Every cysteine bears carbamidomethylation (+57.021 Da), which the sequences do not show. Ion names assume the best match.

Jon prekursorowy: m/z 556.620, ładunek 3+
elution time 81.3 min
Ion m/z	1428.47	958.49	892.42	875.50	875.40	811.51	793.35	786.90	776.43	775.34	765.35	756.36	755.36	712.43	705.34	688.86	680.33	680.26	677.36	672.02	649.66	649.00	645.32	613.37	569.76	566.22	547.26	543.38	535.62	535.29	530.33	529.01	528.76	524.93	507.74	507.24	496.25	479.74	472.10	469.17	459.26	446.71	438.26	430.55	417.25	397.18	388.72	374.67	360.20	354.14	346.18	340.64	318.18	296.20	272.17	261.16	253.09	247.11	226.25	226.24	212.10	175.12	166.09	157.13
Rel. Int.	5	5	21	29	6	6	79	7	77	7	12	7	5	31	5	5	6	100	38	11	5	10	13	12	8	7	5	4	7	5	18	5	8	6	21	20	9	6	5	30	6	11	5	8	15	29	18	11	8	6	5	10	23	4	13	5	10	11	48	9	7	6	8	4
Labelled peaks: 261.16 (y2 +NK), 318.18 (y3 +G), 417.25 (y4 +V), 530.33 (y5 +L), 677.36 (y6 +M(ox)), 776.43 (y7 +V), 388.72 (y7²⁺), 875.50 (y8 +V), 438.26 (y8²⁺), 253.09 (b2 +DH), 354.14 (b3 +T), 469.17 (b4 +D), 566.22 (b5 +P), 680.26 (b6 +N), 340.64 (b6²⁺), 793.35 (b7 +I), 397.18 (b7²⁺), 892.42 (b8 +V), 446.71 (b8²⁺), 496.25 (b9²⁺ +V), 569.76 (b10²⁺ +M(ox)), 613.37 (y6-CH4SO), 712.43 (y7-CH4SO), 811.51 (y8-CH4SO), 775.34 (b7-H2O), 765.35 (a7), 535.29 (parent-CH4SO³⁺), 212.10 (int PN), 247.11 (int VM(ox)), 346.18 (int VVM(ox)), 360.20 (int VM(ox)L), 459.26 (int IVVM(ox)), 535.62 (parent-CH4SO³⁺ isotope)
Matches:
* DHTDPNIVVM(ox)LVGNK	0.99
Formula: C71H118N20O24S
Share of listed intensity explained: 70%
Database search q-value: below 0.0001
Protein match: Ras-related protein RABA1d (RABA1D, Q9SN35)
Residues whose order the peaks leave open: D1-H2, N14-K15

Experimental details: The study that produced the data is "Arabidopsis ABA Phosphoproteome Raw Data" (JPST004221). The origin of the sample is Arabidopsis thaliana. Conditions of this sample: strain: Col-0; genotype: wild type; material: root; treatment: abscisic acid (ABA); dose: 50 µM; time: 0 min; extract: phosphopeptide enrichment (HAMMOC). Proteolysis: trypsin. MS instrument: Q Exactive | fragmentation: HCD.